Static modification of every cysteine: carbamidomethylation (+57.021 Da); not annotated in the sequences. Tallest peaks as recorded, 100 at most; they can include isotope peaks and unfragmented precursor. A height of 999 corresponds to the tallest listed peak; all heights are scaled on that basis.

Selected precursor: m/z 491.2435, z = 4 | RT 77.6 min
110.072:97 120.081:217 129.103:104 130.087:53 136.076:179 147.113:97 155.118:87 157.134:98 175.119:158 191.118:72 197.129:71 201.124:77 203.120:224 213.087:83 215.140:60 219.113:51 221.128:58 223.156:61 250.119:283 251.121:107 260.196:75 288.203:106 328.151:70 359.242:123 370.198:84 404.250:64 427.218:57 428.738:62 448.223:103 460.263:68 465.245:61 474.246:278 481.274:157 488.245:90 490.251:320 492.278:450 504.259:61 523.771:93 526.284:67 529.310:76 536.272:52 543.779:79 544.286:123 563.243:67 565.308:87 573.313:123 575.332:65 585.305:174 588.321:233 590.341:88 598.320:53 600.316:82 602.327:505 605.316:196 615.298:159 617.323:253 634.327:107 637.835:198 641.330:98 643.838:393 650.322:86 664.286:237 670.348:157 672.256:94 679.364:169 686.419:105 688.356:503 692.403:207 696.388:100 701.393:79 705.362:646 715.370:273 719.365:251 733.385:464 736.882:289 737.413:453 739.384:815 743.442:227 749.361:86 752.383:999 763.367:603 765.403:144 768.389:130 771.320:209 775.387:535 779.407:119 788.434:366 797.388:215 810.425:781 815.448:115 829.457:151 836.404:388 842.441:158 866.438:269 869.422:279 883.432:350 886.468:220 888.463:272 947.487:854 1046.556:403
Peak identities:
imm(H): 110.072
imm(Y): 136.076
y1: 175.119
a2: 250.119
a2 isotope: 251.121
y2: 288.203
PTE internal: 328.151
y3: 359.242
y7 2+: 370.198
PTEV internal: 427.218
y9-H2O 2+: 465.245
y9 2+: 474.246
y11 2+: 573.313
y6-NH3: 585.305
y6: 602.327
y12 2+: 637.835
y13-H2O 2+: 679.364
y13 2+: 688.356
y14 2+: 736.882
y7: 739.384
y8: 810.425
y9: 947.487
y10: 1046.556
Leading candidate: NYPDPTEVVHAHGADALR
Assignment confidence: 99%
Could also be: none in contention
PTMs: none
Formula: C85H128N26O28
Calculated mass: 1960.9391 Da
Backbone bonds with an ion: 12 of 17
Observed mass: 1960.945 Da

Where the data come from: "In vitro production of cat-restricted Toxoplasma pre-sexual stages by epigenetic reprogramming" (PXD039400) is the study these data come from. Organisms in this study: Homo sapiens and Toxoplasma gondii RH. Conditions of this sample: strain: RH AP2XII-1 mAID / AP2XI-2 mAID; material: infected human foreskin fibroblast cells; genotype: AP2XII-1 and AP2XI-2 conditional double knockdown (auxin-inducible degron); treatment: indole-3-acetic acid (AP2 depletion); time: 48 h; medium: DMEM with 10% fetal bovine serum. Proteolytic enzyme: trypsin. Acquired on Q Exactive HF.